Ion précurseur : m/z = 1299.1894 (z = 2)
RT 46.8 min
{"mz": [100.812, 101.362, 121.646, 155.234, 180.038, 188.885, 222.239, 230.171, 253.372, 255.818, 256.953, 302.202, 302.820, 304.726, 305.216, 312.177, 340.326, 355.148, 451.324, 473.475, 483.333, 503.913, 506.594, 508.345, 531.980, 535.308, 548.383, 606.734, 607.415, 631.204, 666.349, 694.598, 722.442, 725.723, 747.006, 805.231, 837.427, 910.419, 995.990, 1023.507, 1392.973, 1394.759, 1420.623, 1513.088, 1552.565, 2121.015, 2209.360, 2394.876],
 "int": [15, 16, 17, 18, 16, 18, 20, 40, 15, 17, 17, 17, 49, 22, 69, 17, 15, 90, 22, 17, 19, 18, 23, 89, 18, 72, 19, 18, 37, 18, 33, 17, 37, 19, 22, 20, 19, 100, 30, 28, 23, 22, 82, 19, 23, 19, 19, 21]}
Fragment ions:
* 305.216 = whole tag
* 451.324 = y1
* 508.345 = y2
* 535.308 = b2
* 607.415 = y3
* 666.349 = b3
* 722.442 = y4
* 910.419 = b5
* 995.990 = b12^2
* 1023.507 = b6
Matches: {"[TMTpro]-TEMEDLMSSK[TMTpro]DDVGK[TMTpro]": "99%"}
Precursor error: +3.7 ppm
Bonds covered: 8 of 14
From protein: Myosin-9 (Myh9, Q8VDD5)
Protein positions: 1504-1518
Organism: Mus musculus
Precursor neutral mass: 2596.364 Da

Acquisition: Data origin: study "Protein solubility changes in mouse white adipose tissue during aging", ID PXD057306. Taxon: Mus musculus. Sample conditions: run type: fraction series; material: white adipose tissue; fraction: basic pH reverse phase fraction 26. The proteins underwent trypsin digestion. Instrument = Q Exactive HF; fragmentation = HCD.